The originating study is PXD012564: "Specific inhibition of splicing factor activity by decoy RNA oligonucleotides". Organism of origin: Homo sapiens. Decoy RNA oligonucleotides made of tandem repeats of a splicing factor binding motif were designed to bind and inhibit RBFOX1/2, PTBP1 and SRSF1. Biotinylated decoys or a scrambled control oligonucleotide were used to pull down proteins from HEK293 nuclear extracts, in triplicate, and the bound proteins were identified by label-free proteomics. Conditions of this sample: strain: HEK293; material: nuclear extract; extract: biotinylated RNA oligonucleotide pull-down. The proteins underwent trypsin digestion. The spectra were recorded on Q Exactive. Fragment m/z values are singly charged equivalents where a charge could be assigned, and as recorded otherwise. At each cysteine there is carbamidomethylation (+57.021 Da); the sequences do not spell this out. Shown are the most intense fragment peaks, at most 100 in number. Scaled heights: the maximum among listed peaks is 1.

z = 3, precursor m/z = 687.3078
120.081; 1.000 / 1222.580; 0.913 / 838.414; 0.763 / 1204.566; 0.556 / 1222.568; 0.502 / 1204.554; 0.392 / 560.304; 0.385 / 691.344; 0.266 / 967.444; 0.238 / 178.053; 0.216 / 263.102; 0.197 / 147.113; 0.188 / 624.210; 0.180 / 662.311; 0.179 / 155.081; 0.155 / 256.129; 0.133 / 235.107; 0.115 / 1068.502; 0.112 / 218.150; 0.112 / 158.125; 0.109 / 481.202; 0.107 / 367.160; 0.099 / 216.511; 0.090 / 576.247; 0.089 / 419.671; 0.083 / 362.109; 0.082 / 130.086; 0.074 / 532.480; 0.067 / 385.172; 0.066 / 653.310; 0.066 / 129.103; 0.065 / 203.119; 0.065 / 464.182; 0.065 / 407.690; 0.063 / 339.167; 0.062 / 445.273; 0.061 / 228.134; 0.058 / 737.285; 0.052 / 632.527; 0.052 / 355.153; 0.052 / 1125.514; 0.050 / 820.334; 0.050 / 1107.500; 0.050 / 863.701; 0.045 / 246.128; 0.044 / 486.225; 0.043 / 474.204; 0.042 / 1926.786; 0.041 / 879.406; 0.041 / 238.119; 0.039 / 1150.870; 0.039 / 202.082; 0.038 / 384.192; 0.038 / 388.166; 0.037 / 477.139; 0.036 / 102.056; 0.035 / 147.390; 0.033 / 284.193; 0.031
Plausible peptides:
* FDSNCITPGTEFMDNLAK, 0.99
Mods: only the fixed ones | Elemental formula: C88H134N22O31S2 | Theoretical neutral mass: 2058.9027 Da | Mass error: -0.5 ppm | Intensity explained: 72% | Bond coverage: 14 of 17 | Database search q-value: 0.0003 | Protein: 5'-3' exoribonuclease 2 (XRN2, Q9H0D6) | Position in protein: 155-172 | Taxon: Homo sapiens
Marked peaks: 120.081 [imm. F], 1222.580 [y11], 838.414 [y7], 1204.566 [y11-H2O], 560.304 [y5], 691.344 [y6], 967.444 [y8], 263.102 [b2], 147.113 [y1], 624.210 [b5], 662.311 [y12++], 155.081 [int. PG], 256.129 [int. TPG], 235.107 [a2], 1068.502 [y9], 218.150 [y2], 130.086 [y1-NH3], 385.172 [int. PGTE], 653.310 [y12-H2O++], 129.103 [y1-H2O], 464.182 [b4], 445.273 [y4], 228.134 [int. NL], 737.285 [b6], 1125.514 [y10], 820.334 [b7-H2O], 1107.500 [y10-H2O], 474.204 [int. MDNL], 238.119 [int. TPG-H2O], 202.082 [int. SN], 388.166 [int. NCI], 477.139 [int. DSNC], 102.056 [imm. E]